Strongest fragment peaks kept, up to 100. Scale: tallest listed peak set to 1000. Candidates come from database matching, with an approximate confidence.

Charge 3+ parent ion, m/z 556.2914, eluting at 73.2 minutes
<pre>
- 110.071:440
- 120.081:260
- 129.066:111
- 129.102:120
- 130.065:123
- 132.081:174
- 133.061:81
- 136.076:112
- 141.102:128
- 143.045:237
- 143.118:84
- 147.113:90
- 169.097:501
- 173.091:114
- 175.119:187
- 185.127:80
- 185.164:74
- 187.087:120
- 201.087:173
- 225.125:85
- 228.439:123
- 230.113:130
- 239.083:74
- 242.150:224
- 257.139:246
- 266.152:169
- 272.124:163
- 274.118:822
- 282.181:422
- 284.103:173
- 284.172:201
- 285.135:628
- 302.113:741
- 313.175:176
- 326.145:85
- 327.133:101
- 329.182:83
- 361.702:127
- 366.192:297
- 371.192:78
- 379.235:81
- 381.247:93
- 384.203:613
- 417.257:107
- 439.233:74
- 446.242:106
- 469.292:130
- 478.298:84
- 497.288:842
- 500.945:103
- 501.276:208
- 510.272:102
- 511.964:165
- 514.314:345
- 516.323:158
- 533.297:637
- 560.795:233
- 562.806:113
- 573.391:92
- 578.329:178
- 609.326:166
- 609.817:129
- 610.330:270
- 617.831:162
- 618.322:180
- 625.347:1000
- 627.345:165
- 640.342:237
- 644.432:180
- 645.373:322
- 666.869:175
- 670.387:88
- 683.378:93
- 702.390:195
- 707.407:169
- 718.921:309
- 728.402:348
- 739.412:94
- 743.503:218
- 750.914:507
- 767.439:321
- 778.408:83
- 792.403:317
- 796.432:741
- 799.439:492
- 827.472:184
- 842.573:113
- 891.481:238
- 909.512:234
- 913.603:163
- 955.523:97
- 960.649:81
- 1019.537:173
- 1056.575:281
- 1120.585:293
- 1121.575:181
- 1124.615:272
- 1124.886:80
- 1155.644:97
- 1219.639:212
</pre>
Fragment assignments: y1 147.113; y2 284.172; y5 640.342; y6 739.412; y7 796.432; y8 909.512; y10 1124.615; y10^2+ 562.806; y12^2+ 683.378; b2 302.113; y1-H2O 129.102; y11-H2O^2+ 617.831; y11-NH3^2+ 618.322; b2-H2O 284.103; a2 274.118; int NTL 329.182; Imm-H 110.071
Putative peptide: DWIQNTLGVNLEHK - very high
Calculated mass: 1665.8475 Da
Precursor error: +2.9 ppm
Intensity explained: 21%
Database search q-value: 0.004
Neutral mass: 1665.852 Da
Likely co-fragmented peptide: HFVLQPPAIVTQVM[Oxidation]EVNKR (4+), giving y1 175.119; b2 285.135; b3 384.203; y3 417.257; b4 497.288; y4 516.323; b5 625.347; y6 792.403; y8 1019.537; y9 1120.585; y10 1219.639

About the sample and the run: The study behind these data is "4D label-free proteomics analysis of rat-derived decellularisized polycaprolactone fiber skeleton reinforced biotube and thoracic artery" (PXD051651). Derived from Rattus norvegicus. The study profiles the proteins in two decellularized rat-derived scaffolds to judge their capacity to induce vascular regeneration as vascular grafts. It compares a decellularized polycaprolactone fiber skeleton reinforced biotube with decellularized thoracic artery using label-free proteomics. Conditions of this sample: material: decellularized polycaprolactone fiber reinforced biotube. Proteins were digested with trypsin. Fragmentation by HCD; spectra measured on Orbitrap Fusion.